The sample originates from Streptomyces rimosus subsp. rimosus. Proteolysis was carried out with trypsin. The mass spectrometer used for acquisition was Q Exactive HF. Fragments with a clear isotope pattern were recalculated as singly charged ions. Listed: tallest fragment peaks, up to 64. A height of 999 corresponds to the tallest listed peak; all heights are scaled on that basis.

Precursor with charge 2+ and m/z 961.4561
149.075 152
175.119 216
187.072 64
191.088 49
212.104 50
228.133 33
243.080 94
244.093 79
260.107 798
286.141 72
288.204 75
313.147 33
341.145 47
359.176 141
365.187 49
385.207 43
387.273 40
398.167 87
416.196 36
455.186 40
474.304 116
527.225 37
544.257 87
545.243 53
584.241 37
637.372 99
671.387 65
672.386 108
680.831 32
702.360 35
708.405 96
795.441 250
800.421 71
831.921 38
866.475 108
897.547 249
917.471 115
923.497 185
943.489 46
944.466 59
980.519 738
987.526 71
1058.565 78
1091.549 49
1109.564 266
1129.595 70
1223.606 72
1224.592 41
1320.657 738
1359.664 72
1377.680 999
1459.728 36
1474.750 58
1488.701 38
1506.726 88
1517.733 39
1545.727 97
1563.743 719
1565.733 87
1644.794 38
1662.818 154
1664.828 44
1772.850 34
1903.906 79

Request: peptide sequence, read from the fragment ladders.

For the precursor at m/z 961.4561 in charge state 2+, the neutral mass is 1920.898 Da.

The y series is read from the C-terminus and starts from water plus a proton (19.018):
y1 175.119: +156.101 = R
y2 288.204: +113.085 = L/I
y3 387.273: +99.069 = V
y4 474.304: +87.031 = S
y5 637.372: +163.068 = Y
y6 708.405: +71.033 = A
y7 795.441: +87.036 = S
y8 866.475: +71.034 = A
y9 923.497: +57.022 = G
y10 980.519: +57.022 = G
y11 1109.564: +129.045 = E
y12 1223.606: +114.042 = N
y13 1320.657: +97.051 = P
y14 1377.680: +57.023 = G
y15 1506.726: +129.046 = E
y16 1563.743: +57.017 = G
y17 1662.818: +99.075 = V
From the final y ion to the full peptide (MH+): 259.09 = a gap (could be C(+57.02) + V, or M + Q, in either order)

b series (read from the N-terminus; start 1.007, a proton):
b2 260.107: +259.100 = a gap (could be C(+57.02) + V, or M + Q, in either order)
b3 359.176: +99.069 = V
b4 416.196: +57.020 = G
b5 545.243: +129.047 = E

From these steps alone: [gap 259.100]VGEGPNEGGASAYSVLR. Each L may be isoleucine.

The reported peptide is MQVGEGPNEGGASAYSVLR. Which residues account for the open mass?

259.100 Da is MQ, whose residues add up to 259.099.
The peptide's calculated mass is 1920.900 Da.

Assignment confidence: 99%
Fragment assignments: [(175.119, "y1"), (288.204, "y2"), (387.273, "y3"), (474.304, "y4"), (637.372, "y5"), (708.405, "y6"), (795.441, "y7"), (866.475, "y8"), (923.497, "y9"), (980.519, "y10"), (1109.564, "y11"), (1223.606, "y12"), (1320.657, "y13"), (1377.680, "y14"), (1506.726, "y15"), (1563.743, "y16"), (1662.818, "y17"), (260.107, "b2"), (359.176, "b3"), (416.196, "b4"), (545.243, "b5"), (1091.549, "y11-18"), (1359.664, "y14-18"), (680.831, "y14-17^2+"), (1488.701, "y15-18"), (1545.727, "y16-18"), (1644.794, "y17-18"), (1772.850, "y18-18"), (243.080, "b2-17"), (527.225, "b5-18"), (187.072, "int. GE"), (212.104, "int. PN"), (228.133, "int. QV"), (244.093, "int. NE"), (286.141, "int. VGE"), (341.145, "int. PNE"), (398.167, "int. EGPN")]